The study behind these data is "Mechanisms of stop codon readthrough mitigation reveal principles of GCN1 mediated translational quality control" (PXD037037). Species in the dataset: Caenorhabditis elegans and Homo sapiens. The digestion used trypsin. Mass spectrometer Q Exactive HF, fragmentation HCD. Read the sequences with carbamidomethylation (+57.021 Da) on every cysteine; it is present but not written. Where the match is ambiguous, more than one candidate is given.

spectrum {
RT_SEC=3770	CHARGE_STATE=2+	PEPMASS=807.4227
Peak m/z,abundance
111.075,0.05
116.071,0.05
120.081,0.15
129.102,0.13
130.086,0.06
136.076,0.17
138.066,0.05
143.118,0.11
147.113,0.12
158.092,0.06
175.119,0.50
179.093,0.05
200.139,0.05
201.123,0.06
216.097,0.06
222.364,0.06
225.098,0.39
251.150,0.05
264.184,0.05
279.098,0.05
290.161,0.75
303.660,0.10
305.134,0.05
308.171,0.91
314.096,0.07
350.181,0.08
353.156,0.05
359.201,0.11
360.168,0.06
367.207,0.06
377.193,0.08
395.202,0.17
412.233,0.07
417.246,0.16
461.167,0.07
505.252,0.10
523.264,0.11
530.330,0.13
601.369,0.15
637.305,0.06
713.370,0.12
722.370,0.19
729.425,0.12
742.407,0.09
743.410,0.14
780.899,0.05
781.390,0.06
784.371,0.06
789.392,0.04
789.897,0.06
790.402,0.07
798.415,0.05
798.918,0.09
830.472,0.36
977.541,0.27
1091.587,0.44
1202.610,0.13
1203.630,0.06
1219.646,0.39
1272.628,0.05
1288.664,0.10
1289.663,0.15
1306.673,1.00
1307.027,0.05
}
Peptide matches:
1. GLHSQNFTQALLER 99%
Mods: none; Chemical formula: C70H112N22O22; Calculated mass: 1612.8322 Da; Bonds covered: 11 of 13; Organism: Homo sapiens; Residues whose order the peaks leave open: G1-L2, L12-E13
Matched peaks:
120.08 imm F
143.12 a2
158.09 y1-NH3
175.12 y1
216.10 internal SQ
225.10 internal HS
251.15 internal LH
290.16 b3-H2O
308.17 b3
353.16 internal HSQ
367.21 a4
377.19 b4-H2O
395.20 b4
417.25 y3
505.25 b5-H2O
523.26 b5
530.33 y4
601.37 y5
637.31 b6
713.37 y12-H2O 2+
722.37 y12 2+
729.43 y6
784.37 b7
798.42 precursor-H2O 2+
798.92 precursor-H2O 2+ isotope
830.47 y7
977.54 y8
1091.59 y9
1202.61 y10-NH3
1219.65 y10
1288.66 y11-H2O
1289.66 y11-H2O isotope
1306.67 y11